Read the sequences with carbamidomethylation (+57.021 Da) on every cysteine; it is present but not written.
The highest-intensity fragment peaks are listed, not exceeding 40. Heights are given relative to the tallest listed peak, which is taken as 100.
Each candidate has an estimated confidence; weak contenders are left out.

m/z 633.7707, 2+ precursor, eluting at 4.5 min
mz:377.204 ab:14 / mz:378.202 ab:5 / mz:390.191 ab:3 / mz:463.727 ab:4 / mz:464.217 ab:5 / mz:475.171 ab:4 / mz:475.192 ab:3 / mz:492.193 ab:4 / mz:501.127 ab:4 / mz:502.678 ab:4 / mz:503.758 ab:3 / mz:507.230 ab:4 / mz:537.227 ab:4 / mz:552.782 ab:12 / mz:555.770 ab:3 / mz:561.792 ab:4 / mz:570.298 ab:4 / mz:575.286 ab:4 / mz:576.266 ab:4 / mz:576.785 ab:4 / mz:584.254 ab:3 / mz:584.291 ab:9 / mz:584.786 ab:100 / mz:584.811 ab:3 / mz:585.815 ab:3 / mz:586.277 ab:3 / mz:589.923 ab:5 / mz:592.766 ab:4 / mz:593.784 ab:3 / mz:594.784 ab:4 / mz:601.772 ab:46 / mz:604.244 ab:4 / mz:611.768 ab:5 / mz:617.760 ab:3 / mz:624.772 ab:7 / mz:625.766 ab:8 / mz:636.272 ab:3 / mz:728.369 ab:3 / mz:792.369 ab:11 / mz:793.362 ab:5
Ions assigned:
parent-H3PO4 2+: 584.786
parent-CH4SO 2+: 601.772
b3-H3PO4: 377.204
y8: 792.369
parent-H2O 2+: 624.772
internal HT(ph)VG: 475.171
b9-NH3 2+: 502.678
y8-CH4SO: 728.369
y6: 636.272
Possible identities:
  RHT(ph)VGGGEM(ox)AR	0.60
  another sequence or form	0.40

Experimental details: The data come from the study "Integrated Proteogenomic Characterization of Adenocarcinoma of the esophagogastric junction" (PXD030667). The sample analysed here came from Homo sapiens. Enzymatic digestion was performed using trypsin. For these measurements the instrument was autoflex.